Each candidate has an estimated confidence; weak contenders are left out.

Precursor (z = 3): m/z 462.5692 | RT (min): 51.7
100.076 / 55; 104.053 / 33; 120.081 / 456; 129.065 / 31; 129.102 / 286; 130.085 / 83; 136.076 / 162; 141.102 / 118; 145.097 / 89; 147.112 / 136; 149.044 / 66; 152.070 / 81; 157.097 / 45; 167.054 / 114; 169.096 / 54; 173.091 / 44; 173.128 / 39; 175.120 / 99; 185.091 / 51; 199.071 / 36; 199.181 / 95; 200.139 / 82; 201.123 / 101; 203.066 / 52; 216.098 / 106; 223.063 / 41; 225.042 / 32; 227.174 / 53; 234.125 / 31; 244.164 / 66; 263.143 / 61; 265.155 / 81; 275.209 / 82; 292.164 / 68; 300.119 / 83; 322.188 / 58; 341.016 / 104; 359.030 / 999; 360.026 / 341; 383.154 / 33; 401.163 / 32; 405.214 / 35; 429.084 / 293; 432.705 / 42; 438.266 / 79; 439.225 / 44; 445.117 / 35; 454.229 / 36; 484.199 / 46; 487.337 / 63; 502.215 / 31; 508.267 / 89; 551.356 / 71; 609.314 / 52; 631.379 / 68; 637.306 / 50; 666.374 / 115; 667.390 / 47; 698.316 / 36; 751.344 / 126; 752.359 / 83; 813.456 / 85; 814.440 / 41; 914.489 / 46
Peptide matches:
1. APSDTTFDLYKK, 99%
Monoisotopic mass: 1384.6874 Da; Mass error: -1.2 ppm; Share of listed intensity explained: 33%; Cleavages seen: 9 of 11; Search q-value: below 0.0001; Protein: DNA-directed RNA polymerase I subunit RPA49 (RPA49, Q01080); Protein positions: 32-43; Species: Saccharomyces cerevisiae; Observed mass: 1384.686 Da
Marked peaks: 147.112 [y1 +K], 275.209 [y2 +K], 438.266 [y3 +Y], 551.356 [y4 +L], 666.374 [y5 +D], 813.456 [y6 +F], 914.489 [y7 +T], 508.267 [y8 2+ +T], 609.314 [y10 2+ +SD], 169.096 [b2 +AP], 129.102 [y1-H2O], 130.085 [y1-NH3], 141.102 [a2], 300.119 [int PSD], 401.163 [int PSDT], 502.215 [int PSDTT], 120.081 [imm. F], 136.076 [imm. Y]

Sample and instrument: Sample from Saccharomyces cerevisiae. Experimental condition: strain: S288c (ATCC 204508); material: tryptic digest of whole cells with spiked-in protein digests; spike-in mixture: sample 1. Proteins were proteolysed with trypsin. Mass spectrometer Q Exactive, fragmentation HCD.